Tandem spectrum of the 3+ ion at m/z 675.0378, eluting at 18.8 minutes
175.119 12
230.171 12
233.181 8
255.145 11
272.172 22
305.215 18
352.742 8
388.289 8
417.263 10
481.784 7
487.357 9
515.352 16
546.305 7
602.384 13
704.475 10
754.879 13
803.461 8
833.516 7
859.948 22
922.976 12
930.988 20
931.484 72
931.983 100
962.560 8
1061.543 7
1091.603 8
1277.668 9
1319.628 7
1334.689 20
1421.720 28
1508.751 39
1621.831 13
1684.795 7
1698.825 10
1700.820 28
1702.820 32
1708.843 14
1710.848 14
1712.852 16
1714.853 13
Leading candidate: (tmtpro)-PLSSGGEEEEK(tmtpro)PR [99%]
Share of listed intensity explained: 44%; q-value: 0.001; Protein match: Cell cycle and apoptosis regulator protein 2 (CCAR2, Q8N163)
Peaks accounted for: 1508.75 y11, 1421.72 y10, 272.17 y2, 1334.69 y9, 305.22 whole tag, 515.35 b2, 754.88 y11++, 602.38 b3, 1621.83 y12, 175.12 y1, 255.15 y2-NH3, 704.48 y3, 417.26 y4++, 1277.67 y8, 487.36 a2, 803.46 b6, 962.56 y5, 1091.60 y6, 352.74 y3++, 833.52 y4, 546.31 y6++, 1319.63 b10, 1061.54 b8, 481.78 y5++

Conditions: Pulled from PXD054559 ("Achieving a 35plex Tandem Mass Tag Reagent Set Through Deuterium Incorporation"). Derived from Homo sapiens. Sample details: material: cells. Proteins were digested with trypsin. Note that fragmentation was by HCD.